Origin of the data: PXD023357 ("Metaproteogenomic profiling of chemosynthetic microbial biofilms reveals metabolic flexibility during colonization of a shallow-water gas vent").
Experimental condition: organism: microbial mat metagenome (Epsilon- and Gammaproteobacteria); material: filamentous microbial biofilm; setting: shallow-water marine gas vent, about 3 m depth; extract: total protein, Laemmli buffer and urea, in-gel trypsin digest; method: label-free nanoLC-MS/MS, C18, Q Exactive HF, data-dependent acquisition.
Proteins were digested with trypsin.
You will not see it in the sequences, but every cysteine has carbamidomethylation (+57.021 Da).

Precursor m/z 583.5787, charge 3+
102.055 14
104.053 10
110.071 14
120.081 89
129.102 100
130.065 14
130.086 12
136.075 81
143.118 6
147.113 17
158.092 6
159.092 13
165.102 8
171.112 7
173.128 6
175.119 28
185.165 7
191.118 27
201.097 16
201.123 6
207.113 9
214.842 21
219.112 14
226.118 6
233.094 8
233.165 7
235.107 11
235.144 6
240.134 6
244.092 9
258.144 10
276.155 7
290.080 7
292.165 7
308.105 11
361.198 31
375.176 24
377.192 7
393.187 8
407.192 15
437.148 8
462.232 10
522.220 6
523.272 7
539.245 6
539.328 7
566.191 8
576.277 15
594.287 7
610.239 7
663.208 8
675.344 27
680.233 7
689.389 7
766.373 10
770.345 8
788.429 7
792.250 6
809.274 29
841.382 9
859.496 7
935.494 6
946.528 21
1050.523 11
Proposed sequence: FCEENEVAYVDW[Dioxidation]R (confidence 80%); other (confidence 20%)
Neutral mass: 1747.714 Da
What each peak is:
Imm-E: 102.055
Imm-F: 120.081
Imm-Y: 136.075
y1-17: 158.092
Imm-W: 159.092
y1: 175.119
b2: 308.105
y2-18: 375.176
y2: 393.187
b3: 437.148
b4: 566.191
b5-17: 663.208
b5: 680.233
y5: 770.345
b6-17: 792.250
b6: 809.274
y6: 841.382